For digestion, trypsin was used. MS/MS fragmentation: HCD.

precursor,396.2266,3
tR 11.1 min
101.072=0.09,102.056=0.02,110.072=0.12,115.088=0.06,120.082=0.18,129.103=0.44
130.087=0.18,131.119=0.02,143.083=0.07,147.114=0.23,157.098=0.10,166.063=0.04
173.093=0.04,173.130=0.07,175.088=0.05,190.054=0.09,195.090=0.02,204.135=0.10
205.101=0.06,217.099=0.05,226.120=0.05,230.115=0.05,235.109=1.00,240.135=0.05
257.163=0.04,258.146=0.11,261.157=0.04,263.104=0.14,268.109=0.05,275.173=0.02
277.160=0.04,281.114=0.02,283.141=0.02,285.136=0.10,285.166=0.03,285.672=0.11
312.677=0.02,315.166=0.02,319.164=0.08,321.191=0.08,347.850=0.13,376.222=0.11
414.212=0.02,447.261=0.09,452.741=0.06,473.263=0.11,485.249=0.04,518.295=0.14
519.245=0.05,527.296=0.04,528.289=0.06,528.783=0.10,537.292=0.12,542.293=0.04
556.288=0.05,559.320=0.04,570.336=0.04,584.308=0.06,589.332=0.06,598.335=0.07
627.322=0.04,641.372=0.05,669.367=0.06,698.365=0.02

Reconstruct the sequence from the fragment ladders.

With a charge of 3+, the precursor at m/z 396.2266 amounts to 1185.658 Da as a neutral molecule.

y-ion series, C-terminus onward, starting at 19.018 (water plus a proton):
y1 147.114: +128.096 = K
y2 275.173: +128.059 = Q
y3 376.222: +101.049 = T
y4 447.261: +71.039 = A
y5 518.295: +71.034 = A
y6 589.332: +71.037 = A
End of the y ladder to MH+: 597.33 = a gap, not read here

b ladder, starting at 1.007 for a proton, read from the N-terminus:
b? 527.296: +526.289 = a gap, not read here
b? 598.335: +71.039 = A
b? 669.367: +71.032 = A

What the steps support is <gap 526.289>AAAATQK; they leave the rest open.

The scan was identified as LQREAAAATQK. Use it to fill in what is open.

Gap 526.289 -> LQRE (526.286)
The peptide's calculated mass is 1185.647 Da.

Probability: 99%
Annotation: 101.072 (imm Q) | 102.056 (imm E) | 129.103 (y1-H2O) | 130.087 (y1-NH3) | 147.114 (y1) | 257.163 (y2-H2O) | 258.146 (y2-NH3) | 275.173 (y2) | 315.166 (internal-AAAT) | 376.222 (y3) | 414.212 (internal-QRE) | 447.261 (y4) | 473.263 (y9++) | 485.249 (internal-QREA) | 518.295 (y5) | 527.296 (b4) | 528.289 (y10-H2O++) | 528.783 (y10-NH3++) | 537.292 (y10++) | 570.336 (a5) | 589.332 (y6) | 598.335 (b5) | 641.372 (a6) | 669.367 (b6)